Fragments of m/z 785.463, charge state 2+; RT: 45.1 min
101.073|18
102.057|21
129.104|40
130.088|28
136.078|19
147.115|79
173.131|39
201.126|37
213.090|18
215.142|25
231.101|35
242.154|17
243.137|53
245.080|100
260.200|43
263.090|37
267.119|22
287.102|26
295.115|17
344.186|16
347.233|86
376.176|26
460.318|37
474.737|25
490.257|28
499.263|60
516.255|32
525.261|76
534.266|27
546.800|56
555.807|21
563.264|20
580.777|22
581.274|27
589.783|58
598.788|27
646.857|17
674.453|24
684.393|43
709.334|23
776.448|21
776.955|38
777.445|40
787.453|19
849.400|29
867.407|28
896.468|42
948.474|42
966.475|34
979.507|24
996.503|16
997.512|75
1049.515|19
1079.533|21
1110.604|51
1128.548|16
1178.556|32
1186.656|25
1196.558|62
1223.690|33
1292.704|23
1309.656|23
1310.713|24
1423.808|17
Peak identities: 101.073 is immonium Q, 129.104 is y1-H2O, 130.088 is y1-NH3, 147.115 is y1, 260.200 is y2, 347.233 is y3, 460.318 is y4, 490.257 is b9-H2O^2, 499.263 is b9^2, 546.800 is b10-H2O^2, 555.807 is b10^2, 646.857 is b12-H2O^2, 674.453 is y6, 684.393 is b6, 776.955 is precursor-NH3^2, 896.468 is b8, 979.507 is b9-H2O, 997.512 is b9, 1110.604 is b10, 1223.690 is b11, 1292.704 is b12-H2O, 1310.713 is b12, 1423.808 is b13
Putative peptide: RQAITNPDTIISIK (0.90)
Modified residues: none; Theoretical neutral mass: 1568.8886 Da; Bond coverage: 7 of 13; Precursor neutral mass: 1568.911 Da
Another precursor seems to contribute: EGGHTVGAGTVTEIED (2+), giving 263.090 is y2, 376.176 is y3, 581.274 is b6, 709.334 is b8, 867.407 is b10, 966.475 is b11, 1309.656 is b14

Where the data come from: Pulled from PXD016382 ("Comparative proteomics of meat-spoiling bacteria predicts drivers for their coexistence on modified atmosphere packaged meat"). Digestion protease: trypsin. Run on Q Exactive HF-X, fragmented with HCD.